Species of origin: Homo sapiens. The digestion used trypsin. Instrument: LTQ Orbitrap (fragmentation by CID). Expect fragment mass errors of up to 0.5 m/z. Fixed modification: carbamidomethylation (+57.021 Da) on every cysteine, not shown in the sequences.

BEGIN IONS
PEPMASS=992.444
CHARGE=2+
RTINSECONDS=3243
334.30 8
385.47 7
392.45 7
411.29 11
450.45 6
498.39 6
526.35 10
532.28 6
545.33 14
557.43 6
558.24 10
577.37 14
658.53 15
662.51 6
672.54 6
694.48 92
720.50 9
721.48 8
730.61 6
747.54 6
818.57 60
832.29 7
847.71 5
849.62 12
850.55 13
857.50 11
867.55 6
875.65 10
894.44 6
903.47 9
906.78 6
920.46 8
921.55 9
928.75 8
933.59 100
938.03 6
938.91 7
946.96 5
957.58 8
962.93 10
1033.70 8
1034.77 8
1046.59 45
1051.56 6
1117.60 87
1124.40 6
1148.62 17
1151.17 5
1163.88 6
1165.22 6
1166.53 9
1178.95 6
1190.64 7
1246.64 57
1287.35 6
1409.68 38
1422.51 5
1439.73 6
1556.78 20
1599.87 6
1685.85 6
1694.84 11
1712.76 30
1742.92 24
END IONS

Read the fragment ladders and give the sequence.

The precursor at m/z 992.444 with charge 2+ has a neutral mass of 1982.873 Da.

y series from the C-terminal end, starting value H2O + H+ (19.018):
y 385.47: +366.45 = unidentified residues
y 545.33: +159.86 = C(+57.02)
y 658.53: +113.20 = L/I
y 818.57: +160.04 = C(+57.02)
y 933.59: +115.02 = D
y 1046.59: +113.00 = L/I
y 1117.60: +71.01 = A
y 1246.64: +129.04 = E
y 1409.68: +163.04 = Y
y 1556.78: +147.10 = F
y 1685.85: +129.07 = E
y 1742.92: +57.07 = G
From the last y ion to the intact peptide (MH+): 240.96 = maybe K/Q + L/I; order not shown

From the N-terminus, the b series, with one proton (1.007) as its origin:
b 867.55: +866.54 = unidentified residues
b 1051.56: +184.01 = maybe A + L/I, or P + S; order not shown
b 1166.53: +114.97 = D
b 1439.73: +273.20 = maybe C(+57.02) + L/I, or S + W; order not shown
b 1599.87: +160.14 = C(+57.02)
b 1712.76: +112.89 = L/I
From the end of the b ladder to the whole peptide (MH+, less water): 253.11 = maybe P + R; order not shown

Together the steps give [gap 240.96]GEFYEALDCLCL[gap 253.11], with each open stretch written as its mass. Mass does not tell L from I, so L stands for either.

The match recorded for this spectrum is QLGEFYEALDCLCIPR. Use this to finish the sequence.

240.96 Da is QL, whose residues add up to 241.143.
253.11 Da is PR, whose residues add up to 253.154.
Whole peptide: calculated 1982.923 Da, measured 1982.873.

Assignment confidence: secure
Fragment assignments: 385.47 is y3; 411.29 is b4-NH3; 545.33 is y4; 557.43 is b5-H2O; 558.24 is b5-NH3; 658.53 is y5; 720.50 is b6-H2O; 818.57 is y6; 850.55 is b7-NH3; 867.55 is b7; 920.46 is b8-H2O; 921.55 is b8-NH3; 928.75 is y15^2; 933.59 is y7; 1046.59 is y8; 1051.56 is b9; 1117.60 is y9; 1148.62 is b10-H2O; 1166.53 is b10; 1246.64 is y10; 1409.68 is y11; 1439.73 is b12; 1556.78 is y12; 1599.87 is b13; 1685.85 is y13; 1694.84 is b14-H2O; 1712.76 is b14; 1742.92 is y14